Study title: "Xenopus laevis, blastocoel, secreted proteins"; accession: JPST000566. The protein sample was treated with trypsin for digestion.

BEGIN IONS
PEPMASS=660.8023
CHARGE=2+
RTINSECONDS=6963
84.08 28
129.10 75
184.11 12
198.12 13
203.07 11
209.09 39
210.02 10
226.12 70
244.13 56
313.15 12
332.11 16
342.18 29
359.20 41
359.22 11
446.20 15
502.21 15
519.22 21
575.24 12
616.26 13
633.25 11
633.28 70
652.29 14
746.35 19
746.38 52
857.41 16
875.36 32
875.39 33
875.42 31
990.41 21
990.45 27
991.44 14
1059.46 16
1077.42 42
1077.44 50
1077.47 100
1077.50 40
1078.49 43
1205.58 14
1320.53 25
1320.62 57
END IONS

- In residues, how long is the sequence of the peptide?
  11 residues.

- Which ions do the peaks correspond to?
  1077.47 is y9, 633.28 is y5, 226.12 is b2-18, 244.13 is b2, 1078.49 is y9+i, 359.20 is y3, 875.39 is y7, 342.18 is y3-17, 84.08 is K-17 immonium, 990.41 is y8, 519.22 is y4, 746.35 is y6, 332.11 is internal SDE, 1059.46 is b9, 857.41 is y7-18, 446.20 is b4, 502.21 is y4-17, 652.29 is precursor-17^2, 1205.58 is y10, 616.26 is y5-17, 313.15 is b3-18, 575.24 is b5, 203.07 is internal SD

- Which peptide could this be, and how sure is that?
  DKSDEINC[+57.0215]PSR
Reliability: secure

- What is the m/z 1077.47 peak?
  At m/z 1077.47: y9, corresponding to the last 9 residues (SDEINCPSR), charge 1+.

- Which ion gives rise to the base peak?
  You are looking at y9 at m/z 1077.47, which corresponds to the last 9 residues (SDEINCPSR), charge 1+.

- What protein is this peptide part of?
  Very low-density lipoprotein receptor precursor (vldlr.S, O42126), residues 265 to 275 (not unique: other genes encoding it, 1).

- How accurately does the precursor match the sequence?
  A theoretical m/z of 660.7961 puts the error at +9.4 ppm.